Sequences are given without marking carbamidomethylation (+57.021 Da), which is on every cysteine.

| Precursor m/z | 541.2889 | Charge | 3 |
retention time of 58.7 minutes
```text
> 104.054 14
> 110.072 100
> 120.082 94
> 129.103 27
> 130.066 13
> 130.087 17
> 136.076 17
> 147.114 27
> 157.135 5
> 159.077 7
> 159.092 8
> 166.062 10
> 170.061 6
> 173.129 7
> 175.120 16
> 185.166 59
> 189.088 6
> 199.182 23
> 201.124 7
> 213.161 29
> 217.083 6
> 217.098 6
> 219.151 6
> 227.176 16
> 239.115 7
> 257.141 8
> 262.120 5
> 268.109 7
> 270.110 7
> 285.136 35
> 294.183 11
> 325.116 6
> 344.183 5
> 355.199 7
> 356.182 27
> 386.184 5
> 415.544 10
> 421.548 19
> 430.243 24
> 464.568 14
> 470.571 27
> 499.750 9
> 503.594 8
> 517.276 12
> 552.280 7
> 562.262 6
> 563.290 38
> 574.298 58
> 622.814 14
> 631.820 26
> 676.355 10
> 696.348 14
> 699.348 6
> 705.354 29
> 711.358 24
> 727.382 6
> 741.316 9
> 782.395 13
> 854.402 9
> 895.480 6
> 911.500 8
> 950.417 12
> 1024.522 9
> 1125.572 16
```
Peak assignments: imm(H) at 110.07; imm(F) at 120.08; a2 at 185.17; y6 at 574.30; y11 2+ at 563.29; FH internal at 285.14; b2 at 213.16; y13 2+ at 705.35; y7 2+ at 356.18; y13 3+ at 470.57; y12 2+ at 631.82; y7 at 711.36; y4 at 430.24; y12 3+ at 421.55; y11 at 1125.57; y1 at 175.12; y12-H2O 2+ at 622.81; y13-H2O 2+ at 696.35; y8 at 782.40; y5 at 517.28; y10 at 1024.52; FH-CO internal at 257.14; b8 at 911.50; y14 3+ at 503.59; HT internal at 239.12; TG internal at 159.08; y9 at 895.48; b6 at 727.38; TQ(deam)L internal at 344.18; FHT internal at 386.18
Match: LVFHTQ(deam)LAHGSPTGR
Assignment confidence: secure, 99%
Lower-ranked matches: nothing close
PTMs: deamidation on Q6 | Elemental formula: C72H112N22O21 | Theoretical neutral mass: 1620.8372 Da | Share of listed intensity explained: 67% | Backbone bonds with an ion: 12 of 14 | Protein: PDZ domain-containing protein GIPC1 (GIPC1, O14908) | Residues the ladder does not order: P12-G14

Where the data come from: The sample was taken from Homo sapiens. Conditions of this sample: material: saliva; clinical group: healthy; fraction: 4. Proteolysis: trypsin. Fragment ions were generated by HCD.